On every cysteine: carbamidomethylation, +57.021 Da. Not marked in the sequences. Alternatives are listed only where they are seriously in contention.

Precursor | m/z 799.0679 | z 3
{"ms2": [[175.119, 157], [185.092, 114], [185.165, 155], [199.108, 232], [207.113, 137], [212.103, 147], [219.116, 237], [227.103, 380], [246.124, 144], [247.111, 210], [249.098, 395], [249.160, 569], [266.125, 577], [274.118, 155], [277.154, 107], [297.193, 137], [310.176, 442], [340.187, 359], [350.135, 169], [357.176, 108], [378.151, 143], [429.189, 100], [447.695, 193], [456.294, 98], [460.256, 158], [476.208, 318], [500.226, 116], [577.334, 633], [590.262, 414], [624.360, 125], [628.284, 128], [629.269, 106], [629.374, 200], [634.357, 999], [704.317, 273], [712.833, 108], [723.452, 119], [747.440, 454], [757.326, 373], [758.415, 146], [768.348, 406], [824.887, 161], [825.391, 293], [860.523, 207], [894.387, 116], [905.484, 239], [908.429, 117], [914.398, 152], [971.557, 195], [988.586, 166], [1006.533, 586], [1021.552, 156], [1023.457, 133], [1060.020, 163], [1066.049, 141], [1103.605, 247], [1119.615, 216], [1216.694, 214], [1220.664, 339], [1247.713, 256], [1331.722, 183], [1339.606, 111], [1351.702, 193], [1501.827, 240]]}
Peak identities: 310.176 -> y2 | 577.334 -> y5 | 634.357 -> y6 | 747.440 -> y7 | 860.523 -> y8 | 988.586 -> y9 | 1103.605 -> y10 | 1216.694 -> y11 | 1331.722 -> y12 | 1501.827 -> y14 | 266.125 -> b2 | 429.189 -> b3 | 500.226 -> b4 | 628.284 -> b5 | 757.326 -> b6 | 894.387 -> b7 | 447.695 -> b7 2+ | 476.208 -> b8 2+ | 590.262 -> b10 2+ | 704.317 -> b12 2+ | 768.348 -> b13 2+ | 824.887 -> b14 2+ | 971.557 -> y9-NH3 | 249.098 -> b2-NH3 | 212.103 -> internal-GPG | 249.160 -> internal-LY-CO | 277.154 -> internal-LY | 357.176 -> internal-LDQ | 825.391 -> b14 2+ iso1
Likeliest peptide: HQYAQEHGLDLDQLLGPGLYK, probability 0.90
Theoretical neutral mass: 2394.1968 Da
Protein match: Phosphomevalonate kinase (pmvk, A0A8P4K7H6)
Taxon: Dicentrarchus labrax
Observed mass: 2394.182 Da
Residues whose order the peaks leave open: H1-Q2, P17-L19, Y20-K21

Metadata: Sample species: Dicentrarchus labrax. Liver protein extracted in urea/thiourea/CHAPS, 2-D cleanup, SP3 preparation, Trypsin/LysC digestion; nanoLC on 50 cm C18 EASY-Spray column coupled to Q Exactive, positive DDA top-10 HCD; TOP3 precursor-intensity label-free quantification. Conditions of this sample: material: liver; time: 85 days of feeding. The enzyme used for digestion was trypsin. The mass spectrometer was Q Exactive.